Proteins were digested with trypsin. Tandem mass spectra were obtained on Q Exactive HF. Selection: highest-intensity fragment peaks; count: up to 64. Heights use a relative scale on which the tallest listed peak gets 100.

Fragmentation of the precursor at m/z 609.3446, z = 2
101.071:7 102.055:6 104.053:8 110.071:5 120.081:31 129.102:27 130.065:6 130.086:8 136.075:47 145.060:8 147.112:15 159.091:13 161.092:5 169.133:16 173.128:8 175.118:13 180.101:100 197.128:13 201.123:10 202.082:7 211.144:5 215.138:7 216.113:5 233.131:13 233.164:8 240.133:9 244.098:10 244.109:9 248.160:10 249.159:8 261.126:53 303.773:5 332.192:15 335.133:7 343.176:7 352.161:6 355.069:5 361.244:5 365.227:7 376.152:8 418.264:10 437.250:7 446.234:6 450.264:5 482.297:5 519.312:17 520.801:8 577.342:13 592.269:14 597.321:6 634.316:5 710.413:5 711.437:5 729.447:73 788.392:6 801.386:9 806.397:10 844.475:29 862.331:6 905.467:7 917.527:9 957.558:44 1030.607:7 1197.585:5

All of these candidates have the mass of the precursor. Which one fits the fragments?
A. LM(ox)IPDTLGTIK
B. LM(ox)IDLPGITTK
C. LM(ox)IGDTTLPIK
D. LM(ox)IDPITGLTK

LM(ox)IDPITGLTK, choice D.

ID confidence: 0.99
Assigned peaks:
y1	147.112
y2	248.160
y3	361.244
y4	418.264
y5	519.312
y7	729.447
y7++	365.227
y8	844.475
y9	957.558
b2	261.126
y1-H2O	129.102
y1-NH3	130.086
y7-H2O	711.437
b2-CH4SO	197.128
a2	233.131
p-CH4SO++	577.342
int(M(ox)ID)	376.152
int(PITGL)	482.297
imm. M	104.053